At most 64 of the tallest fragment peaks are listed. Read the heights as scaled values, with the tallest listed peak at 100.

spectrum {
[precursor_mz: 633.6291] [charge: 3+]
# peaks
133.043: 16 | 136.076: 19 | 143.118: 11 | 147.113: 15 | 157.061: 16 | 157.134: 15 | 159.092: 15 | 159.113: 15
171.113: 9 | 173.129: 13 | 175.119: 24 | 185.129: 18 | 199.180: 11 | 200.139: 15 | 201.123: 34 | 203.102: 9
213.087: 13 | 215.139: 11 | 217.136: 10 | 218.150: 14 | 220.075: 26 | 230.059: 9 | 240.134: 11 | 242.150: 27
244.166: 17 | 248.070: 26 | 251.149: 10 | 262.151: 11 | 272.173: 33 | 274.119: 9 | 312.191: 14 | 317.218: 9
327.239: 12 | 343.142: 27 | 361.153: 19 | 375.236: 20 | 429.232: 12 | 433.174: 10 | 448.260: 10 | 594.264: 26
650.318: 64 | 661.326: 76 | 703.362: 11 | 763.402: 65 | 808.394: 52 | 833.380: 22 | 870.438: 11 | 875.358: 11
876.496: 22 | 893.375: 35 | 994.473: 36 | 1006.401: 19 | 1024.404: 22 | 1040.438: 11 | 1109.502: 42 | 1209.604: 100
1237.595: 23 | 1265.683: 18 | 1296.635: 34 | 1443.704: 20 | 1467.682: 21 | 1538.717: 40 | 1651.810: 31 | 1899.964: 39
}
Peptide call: C[+57.0215]SLATEKDWFGNDISR
Assignment confidence: 99%
Alternatives: none close
Modified residues: carbamidomethylation on C1; Formula: C81H123N23O28S; Monoisotopic mass: 1897.8629 Da; Precursor mass error: +1.4 ppm; Intensity explained: 35%; Bonds covered: 11 of 15; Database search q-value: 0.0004; Protein match: Uncharacterized protein (NEMVEDRAFT_v1g223033, A7T6J3); Residues: 23-38
Peak annotations: 133.043 [a1]; 159.092 [Imm-W]; 175.119 [y1]; 220.075 [a2]; 230.059 [b2-H2O]; 248.070 [b2]; 262.151 [y2]; 343.142 [b3-H2O]; 361.153 [b3]; 375.236 [y3]; 661.326 [y6]; 808.394 [y7]; 994.473 [y8]; 1109.502 [y9]; 1237.595 [y10]; 1467.682 [y12]; 1538.717 [y13]; 1651.810 [y14]

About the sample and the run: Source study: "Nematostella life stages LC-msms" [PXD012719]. The analysed material came from Nematostella vectensis. The peptides result from digestion with trypsin. Note that the instrument was Q Exactive. Note that fragments of known charge are reported as if singly charged.